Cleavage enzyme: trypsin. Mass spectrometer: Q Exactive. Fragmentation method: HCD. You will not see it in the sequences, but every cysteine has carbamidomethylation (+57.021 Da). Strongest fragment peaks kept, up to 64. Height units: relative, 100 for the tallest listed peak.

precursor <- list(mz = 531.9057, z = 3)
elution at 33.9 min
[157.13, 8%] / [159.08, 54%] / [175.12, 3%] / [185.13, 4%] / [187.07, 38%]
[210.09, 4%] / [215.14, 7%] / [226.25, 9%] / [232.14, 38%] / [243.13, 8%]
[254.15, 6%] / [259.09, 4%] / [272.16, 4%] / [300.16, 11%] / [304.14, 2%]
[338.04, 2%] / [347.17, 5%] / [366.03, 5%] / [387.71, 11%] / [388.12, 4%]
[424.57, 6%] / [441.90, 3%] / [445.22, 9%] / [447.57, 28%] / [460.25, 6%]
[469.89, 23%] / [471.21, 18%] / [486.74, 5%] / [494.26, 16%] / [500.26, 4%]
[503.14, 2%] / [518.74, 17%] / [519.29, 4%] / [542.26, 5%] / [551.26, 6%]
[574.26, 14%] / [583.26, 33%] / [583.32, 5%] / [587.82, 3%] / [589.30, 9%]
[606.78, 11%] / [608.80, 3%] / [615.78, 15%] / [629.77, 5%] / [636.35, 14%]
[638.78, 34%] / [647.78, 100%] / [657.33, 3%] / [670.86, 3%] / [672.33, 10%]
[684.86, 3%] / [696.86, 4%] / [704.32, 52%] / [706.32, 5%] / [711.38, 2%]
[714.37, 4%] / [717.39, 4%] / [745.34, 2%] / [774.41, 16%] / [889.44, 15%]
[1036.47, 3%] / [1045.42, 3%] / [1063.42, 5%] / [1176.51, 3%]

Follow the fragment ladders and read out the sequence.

In neutral form, the 3+ precursor at m/z 531.9057 has a mass of 1592.695 Da.

y ladder (C-terminus first), start = water + proton (19.018):
y1 175.12: +156.10 = R
y2 232.14: +57.02 = G
y3 347.17: +115.03 = D
y4 460.25: +113.08 = L/I
y5 589.30: +129.05 = E
y6 717.39: +128.09 = K
y7 774.41: +57.02 = G
y8 889.44: +115.03 = maybe D
y9 1036.47: +147.03 = M(+15.99)
MH+ - last y ion: 557.23 = an unread stretch

Reading the b ions from the N-terminus, with a proton (1.007) as the start:
b ion 187.07: +186.06 = a gap consistent with W, or A + D, or E + G
b ion 300.16: +113.09 = L/I

The complement of y 1036.47 lies 258.08 from b 300.16: maybe E + E

Result: [186.06]L[258.08]M(ox)[115.03]GKELDGR, incomplete where a mass is shown. Leu and Ile weigh the same, so both are written L.

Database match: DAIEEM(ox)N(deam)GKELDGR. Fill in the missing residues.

- DA: calculated 186.064, observed 186.06
- EE: calculated 258.085, observed 258.08
- N(deam): calculated 115.027, observed 115.03
Whole peptide: calculated 1592.699 Da, measured 1592.695.

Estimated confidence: 99%
Peaks accounted for: 175.12: y1 +R, 232.14: y2 +G, 347.17: y3 +D, 460.25: y4 +L, 589.30: y5 +E, 717.39: y6 +K, 774.41: y7 +G, 387.71: y7^2, 889.44: y8 +N(deam), 445.22: y8^2, 1036.47: y9 +M(ox), 518.74: y9^2, 583.26: y10^2 +E, 647.78: y11^2 +E, 704.32: y12^2 +I, 469.89: y12^3, 187.07: b2 +DA, 300.16: b3 +I, 486.74: y9-64^2, 551.26: y10-64^2, 574.26: y10-18^2, 615.78: y11-64^2, 638.78: y11-18^2, 672.33: y12-64^2, 159.08: a2, 272.16: a3, 157.13: internal AI-28, 185.13: internal AI, 215.14: internal IE-28, 243.13: internal IE, 259.09: internal EE